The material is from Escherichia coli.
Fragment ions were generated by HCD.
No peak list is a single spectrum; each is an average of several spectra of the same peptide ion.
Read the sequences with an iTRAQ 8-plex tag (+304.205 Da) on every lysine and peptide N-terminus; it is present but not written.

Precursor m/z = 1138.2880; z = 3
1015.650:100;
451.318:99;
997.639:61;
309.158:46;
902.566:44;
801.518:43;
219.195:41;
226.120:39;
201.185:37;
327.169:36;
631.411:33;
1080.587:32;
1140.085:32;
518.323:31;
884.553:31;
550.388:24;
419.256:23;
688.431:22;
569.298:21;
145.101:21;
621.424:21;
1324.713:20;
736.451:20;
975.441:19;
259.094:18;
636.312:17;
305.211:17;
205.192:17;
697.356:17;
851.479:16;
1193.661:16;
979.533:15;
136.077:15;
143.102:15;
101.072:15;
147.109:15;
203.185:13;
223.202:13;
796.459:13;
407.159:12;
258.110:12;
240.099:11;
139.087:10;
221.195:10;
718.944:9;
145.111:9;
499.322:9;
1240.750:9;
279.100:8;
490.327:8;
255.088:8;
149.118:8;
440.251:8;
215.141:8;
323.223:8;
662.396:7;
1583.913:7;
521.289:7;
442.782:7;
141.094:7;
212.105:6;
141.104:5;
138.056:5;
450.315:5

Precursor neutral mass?
By the relation M = (m/z − 1.00728) × 3, M is 3411.842 Da.

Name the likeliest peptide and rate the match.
{"NVLGLTLPQTLEQYDVMLTQDDAVK": "firm"}

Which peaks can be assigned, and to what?
| m/z | ion |
|---|---|
| 1015.650 | b7 |
| 451.318 | y1 |
| 997.639 | b7-H2O |
| 309.158 | int. PQT-H2O |
| 902.566 | b6 |
| 801.518 | b5 |
| 226.120 | int. PQ |
| 327.169 | int. PQT |
| 631.411 | b3 |
| 1080.587 | y7 |
| 518.323 | b2 |
| 884.553 | b6-H2O |
| 550.388 | y2 |
| 419.256 | b1 |
| 688.431 | b4 |
| 569.298 | int. PQTLE |
| 621.424 | y3 |
| 1324.713 | y9 |
| 736.451 | y4 |
| 305.211 | tag ion |
| 697.356 | int. PQTLEQ |
| 851.479 | y5 |
| 1193.661 | y8 |
| 979.533 | y6 |
| 136.077 | imm(Y) |
| 101.072 | imm(Q) |
| 407.159 | int. QYD |
| 258.110 | int. EQ |
| 240.099 | int. EQ-H2O |
| 1240.750 | b9 |
| 279.100 | int. YD |
| 490.327 | a2 |
| 440.251 | int. TLPQ |
| 215.141 | int. LT |
| 1583.913 | b12 |

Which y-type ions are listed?
y1, y2, y3, y4, y5, y6, y7, y8 and y9.

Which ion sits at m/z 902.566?
Peak m/z 902.566 -> b6: the first 6 residues (NVLGLT), charge 1+.

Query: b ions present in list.
b1, b2, b3, b4, b5, b6, b7, b9 and b12.